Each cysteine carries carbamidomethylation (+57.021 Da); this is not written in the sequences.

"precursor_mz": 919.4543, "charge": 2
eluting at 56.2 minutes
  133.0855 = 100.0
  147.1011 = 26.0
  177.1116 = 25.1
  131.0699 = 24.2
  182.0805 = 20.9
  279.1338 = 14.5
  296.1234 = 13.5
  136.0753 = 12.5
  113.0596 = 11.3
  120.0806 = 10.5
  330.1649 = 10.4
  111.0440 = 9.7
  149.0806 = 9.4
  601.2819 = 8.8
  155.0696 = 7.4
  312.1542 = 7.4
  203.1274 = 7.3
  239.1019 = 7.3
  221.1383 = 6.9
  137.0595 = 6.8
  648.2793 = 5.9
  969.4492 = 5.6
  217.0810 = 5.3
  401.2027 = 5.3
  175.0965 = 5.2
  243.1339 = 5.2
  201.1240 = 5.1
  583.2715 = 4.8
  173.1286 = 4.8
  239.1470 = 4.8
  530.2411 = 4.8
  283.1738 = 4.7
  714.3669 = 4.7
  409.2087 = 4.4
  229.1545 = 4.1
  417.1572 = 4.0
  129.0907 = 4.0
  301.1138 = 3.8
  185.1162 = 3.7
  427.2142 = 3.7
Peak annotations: y_1 +Y (182.0805), y_2 +G (239.1019), y_3 +G (296.1234), y_4 +I (409.2087), b_2 +TD (217.0810), b_3 +L (330.1649), b_4 +A (401.2027), b_5 +E (530.2411), b_6 +A (601.2819), b_7 +I (714.3669), b_3-H2O (312.1542), b_6-H2O (583.2715), b_10-H2O (969.4492), Y immonium (136.0753)
Peptide call: TDLAEAIDASILESIGGY (0.99)
Mods: none
Intensity explained: 27%
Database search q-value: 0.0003
Cleavage: one end was not made by the enzyme
Order not fixed by the main ion series: T1-D2, D8-S14

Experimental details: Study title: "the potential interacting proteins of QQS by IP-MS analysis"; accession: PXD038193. Sample: Arabidopsis thaliana. Sample conditions: material: anthers; time: flower stage 12-15; genotype: wild type; extract: anti-FLAG immunoprecipitation. Peptides were produced with trypsin as the protease. Fragmentation: HCD; instrument: LTQ.